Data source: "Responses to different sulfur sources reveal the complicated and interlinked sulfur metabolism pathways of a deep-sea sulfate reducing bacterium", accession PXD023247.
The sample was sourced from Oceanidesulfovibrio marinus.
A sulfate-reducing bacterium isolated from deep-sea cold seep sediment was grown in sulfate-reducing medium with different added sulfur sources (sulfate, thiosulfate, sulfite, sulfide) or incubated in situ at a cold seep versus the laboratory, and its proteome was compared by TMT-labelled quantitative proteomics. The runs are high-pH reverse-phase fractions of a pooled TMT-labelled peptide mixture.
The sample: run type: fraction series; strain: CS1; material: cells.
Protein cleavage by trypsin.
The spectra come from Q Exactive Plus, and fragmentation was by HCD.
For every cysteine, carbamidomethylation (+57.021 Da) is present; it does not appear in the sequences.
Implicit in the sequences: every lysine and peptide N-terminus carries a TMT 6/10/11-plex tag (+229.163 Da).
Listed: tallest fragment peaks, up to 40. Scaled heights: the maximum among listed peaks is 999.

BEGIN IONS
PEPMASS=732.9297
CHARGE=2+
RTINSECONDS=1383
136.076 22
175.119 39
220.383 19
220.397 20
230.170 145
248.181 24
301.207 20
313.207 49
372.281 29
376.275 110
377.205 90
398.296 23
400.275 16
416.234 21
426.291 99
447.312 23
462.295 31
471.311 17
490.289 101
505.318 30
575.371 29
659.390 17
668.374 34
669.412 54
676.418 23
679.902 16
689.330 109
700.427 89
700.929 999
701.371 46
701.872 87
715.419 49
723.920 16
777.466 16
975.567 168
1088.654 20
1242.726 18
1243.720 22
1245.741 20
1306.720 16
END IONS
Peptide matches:
1. M(+15.99)IPTTTGAAK | 99%
Chemical formula: C58[13C]8H115N13[15N]2O19S
Mass error: +1.7 ppm
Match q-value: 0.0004
Neutral mass: 1463.845 Da
Termini: one end was not made by the enzyme
Order not shown by the fragments: P3-T4, G7-A8
Ion assignments: 230.170 (intact tag), 376.275 (y1), 377.205 (b1), 426.291 (b2-CH4SO), 447.312 (y2), 462.295 (a2), 490.289 (b2), 575.371 (y4), 659.390 (y5-NH3), 676.418 (y5), 700.929 (precursor-CH4SO(2+)), 723.920 (precursor-H2O(2+)), 777.466 (y6), 975.567 (y8), 1088.654 (y9)